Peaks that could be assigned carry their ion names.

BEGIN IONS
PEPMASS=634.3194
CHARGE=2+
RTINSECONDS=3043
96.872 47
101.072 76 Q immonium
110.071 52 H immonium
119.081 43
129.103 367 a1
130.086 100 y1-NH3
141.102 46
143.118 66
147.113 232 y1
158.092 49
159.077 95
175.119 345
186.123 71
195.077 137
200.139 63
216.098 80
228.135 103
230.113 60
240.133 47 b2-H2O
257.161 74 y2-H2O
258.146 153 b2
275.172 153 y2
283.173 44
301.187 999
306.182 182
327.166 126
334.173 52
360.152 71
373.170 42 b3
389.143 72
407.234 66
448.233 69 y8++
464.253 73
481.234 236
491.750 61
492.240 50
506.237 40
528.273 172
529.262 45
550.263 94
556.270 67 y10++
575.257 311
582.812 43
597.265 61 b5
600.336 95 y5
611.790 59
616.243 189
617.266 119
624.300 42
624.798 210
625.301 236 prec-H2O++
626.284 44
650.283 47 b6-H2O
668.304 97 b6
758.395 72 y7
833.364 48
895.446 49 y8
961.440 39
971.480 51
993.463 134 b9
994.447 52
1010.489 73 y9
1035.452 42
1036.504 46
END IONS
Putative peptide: (cam)-VTDHSAPLDQK, 0.80 or anything else, 0.20
Measured neutral mass: 1266.624 Da

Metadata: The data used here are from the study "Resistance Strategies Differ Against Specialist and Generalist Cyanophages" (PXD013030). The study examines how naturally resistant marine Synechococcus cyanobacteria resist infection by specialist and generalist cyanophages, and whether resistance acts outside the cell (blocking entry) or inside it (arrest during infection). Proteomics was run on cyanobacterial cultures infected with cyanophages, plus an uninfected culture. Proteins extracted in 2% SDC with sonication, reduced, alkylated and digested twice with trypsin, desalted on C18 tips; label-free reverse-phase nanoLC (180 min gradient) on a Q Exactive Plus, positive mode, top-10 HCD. Sample details: organism: Synechococcus; treatment: cyanophage infection. Cleavage enzyme: trypsin. Precursors were fragmented using HCD.